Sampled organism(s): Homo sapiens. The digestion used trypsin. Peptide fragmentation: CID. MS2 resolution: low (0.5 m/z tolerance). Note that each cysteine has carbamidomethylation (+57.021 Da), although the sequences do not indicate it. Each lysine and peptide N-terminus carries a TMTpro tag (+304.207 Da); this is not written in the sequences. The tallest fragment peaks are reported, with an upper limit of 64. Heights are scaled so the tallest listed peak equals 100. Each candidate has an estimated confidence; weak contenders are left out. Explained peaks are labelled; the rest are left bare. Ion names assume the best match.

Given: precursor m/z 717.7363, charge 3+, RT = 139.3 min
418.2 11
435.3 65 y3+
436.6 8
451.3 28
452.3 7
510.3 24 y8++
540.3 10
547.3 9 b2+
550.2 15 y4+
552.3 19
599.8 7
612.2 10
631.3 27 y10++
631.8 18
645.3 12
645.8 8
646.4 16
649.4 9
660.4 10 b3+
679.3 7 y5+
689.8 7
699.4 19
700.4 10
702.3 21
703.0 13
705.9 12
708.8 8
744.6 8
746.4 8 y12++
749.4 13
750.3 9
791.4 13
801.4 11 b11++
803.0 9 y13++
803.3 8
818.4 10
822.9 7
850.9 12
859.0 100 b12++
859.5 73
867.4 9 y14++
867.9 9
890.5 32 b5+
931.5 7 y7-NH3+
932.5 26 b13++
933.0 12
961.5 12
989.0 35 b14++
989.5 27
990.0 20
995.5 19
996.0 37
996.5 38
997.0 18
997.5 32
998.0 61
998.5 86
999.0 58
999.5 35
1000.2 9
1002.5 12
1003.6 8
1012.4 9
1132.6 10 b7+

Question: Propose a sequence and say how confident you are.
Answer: LELTELEAIREDFLR
Assignment confidence: 99%

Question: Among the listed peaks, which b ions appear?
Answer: b2, b3, b5, b7, b11, b12, b13 and b14.

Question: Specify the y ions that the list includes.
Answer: y3, y4, y5, y8, y10, y12, y13 and y14.

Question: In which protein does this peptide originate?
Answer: TBC1 domain family member 2B (TBC1D2B, Q9UPU7), residues 930 to 944.